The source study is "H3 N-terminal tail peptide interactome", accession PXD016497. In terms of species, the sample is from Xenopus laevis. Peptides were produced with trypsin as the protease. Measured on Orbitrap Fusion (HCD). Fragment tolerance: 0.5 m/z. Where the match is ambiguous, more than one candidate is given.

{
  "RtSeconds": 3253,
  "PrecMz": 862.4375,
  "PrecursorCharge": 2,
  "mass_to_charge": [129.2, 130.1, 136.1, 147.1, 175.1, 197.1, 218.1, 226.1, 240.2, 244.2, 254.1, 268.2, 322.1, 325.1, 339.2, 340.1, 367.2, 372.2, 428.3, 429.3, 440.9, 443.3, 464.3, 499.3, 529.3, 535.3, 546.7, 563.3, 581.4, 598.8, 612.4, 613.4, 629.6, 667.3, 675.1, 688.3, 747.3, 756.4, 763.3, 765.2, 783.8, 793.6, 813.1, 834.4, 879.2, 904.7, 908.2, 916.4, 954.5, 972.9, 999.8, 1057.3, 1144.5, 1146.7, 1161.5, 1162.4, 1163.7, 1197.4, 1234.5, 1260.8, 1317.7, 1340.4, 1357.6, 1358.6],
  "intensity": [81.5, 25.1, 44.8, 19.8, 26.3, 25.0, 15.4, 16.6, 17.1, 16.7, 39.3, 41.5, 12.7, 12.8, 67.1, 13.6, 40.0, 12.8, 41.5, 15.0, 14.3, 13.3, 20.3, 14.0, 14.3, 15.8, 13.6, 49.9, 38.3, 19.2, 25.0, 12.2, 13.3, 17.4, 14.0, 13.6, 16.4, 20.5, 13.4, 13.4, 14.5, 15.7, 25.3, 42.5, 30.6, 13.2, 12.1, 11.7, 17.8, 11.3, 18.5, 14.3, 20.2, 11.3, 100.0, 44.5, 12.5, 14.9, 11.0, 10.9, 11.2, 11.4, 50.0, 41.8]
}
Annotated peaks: [(136.1, "imm. Y"), (147.1, "y1"), (197.1, "b2"), (226.1, "a3"), (254.1, "b3"), (339.2, "a4"), (367.2, "b4"), (464.3, "b5"), (535.3, "a6"), (563.3, "b6"), (581.4, "y10 2+"), (667.3, "y5"), (756.4, "b8-H2O"), (765.2, "y6-NH3"), (813.1, "y15 2+"), (879.2, "y7"), (1144.5, "y10-NH3"), (1161.5, "y10"), (1162.4, "y10 13C"), (1357.6, "y12"), (1358.6, "y12 13C")]
Candidates:
* VPGLPVPNAPDNQYDK	99%
Mods: none
Elemental formula: C77H118N20O25
Precursor error: +1.6 ppm
Residues whose order the peaks leave open: P7-A9, P10-D11, N12-D15